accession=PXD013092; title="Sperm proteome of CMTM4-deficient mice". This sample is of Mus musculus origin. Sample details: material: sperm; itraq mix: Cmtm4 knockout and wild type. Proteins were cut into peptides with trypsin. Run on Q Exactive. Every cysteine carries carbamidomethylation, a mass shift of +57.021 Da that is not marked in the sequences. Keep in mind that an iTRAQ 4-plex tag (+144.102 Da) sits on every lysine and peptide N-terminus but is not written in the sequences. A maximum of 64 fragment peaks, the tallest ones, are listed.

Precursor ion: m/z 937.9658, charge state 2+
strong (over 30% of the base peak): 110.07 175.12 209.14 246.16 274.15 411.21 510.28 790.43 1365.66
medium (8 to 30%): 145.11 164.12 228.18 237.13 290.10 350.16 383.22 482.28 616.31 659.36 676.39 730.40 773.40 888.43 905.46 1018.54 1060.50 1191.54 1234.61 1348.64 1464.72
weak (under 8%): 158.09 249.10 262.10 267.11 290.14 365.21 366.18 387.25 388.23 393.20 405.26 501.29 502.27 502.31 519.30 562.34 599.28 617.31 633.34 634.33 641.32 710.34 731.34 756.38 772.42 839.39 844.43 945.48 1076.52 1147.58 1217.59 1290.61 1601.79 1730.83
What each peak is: 175.12 (y1); 290.14 (y2); 562.34 (y3); 676.39 (y4); 790.43 (y5); 905.46 (y6); 1018.54 (y7); 1147.58 (y8); 1234.61 (y9); 1365.66 (y10); 1464.72 (y11); 1601.79 (y12); 274.15 (b1); 411.21 (b2); 510.28 (b3); 641.32 (b4); 158.09 (y1-NH3); 659.36 (y4-NH3); 772.42 (y5-H2O); 773.40 (y5-NH3); 888.43 (y6-NH3); 1217.59 (y9-NH3); 1348.64 (y10-NH3); 393.20 (b2-H2O); 710.34 (b5-H2O); 839.39 (b6-H2O); 246.16 (a1); 383.22 (a2); 482.28 (a3); 209.14 (HV-CO internal); 237.13 (HV internal); 387.25 (NK internal); 388.23 (KD internal); 501.29 (NNK internal); 502.27 (NKD internal); 616.31 (DNNK internal); 110.07 (imm H); 145.11 (cleaved tag)
Assignment: EHVMSEIDNNKDR, probability 0.99
PTMs: only the fixed ones
Chemical formula: C71[13C]6H127N23[15N]2O27S
Monoisotopic mass: 1873.9196 Da
Mass error: -1.4 ppm
Matched intensity: 82%
Cleavages seen: 12 of 12
Source protein: Nucleobindin-2 (Nucb2, P81117)
Location: 299-311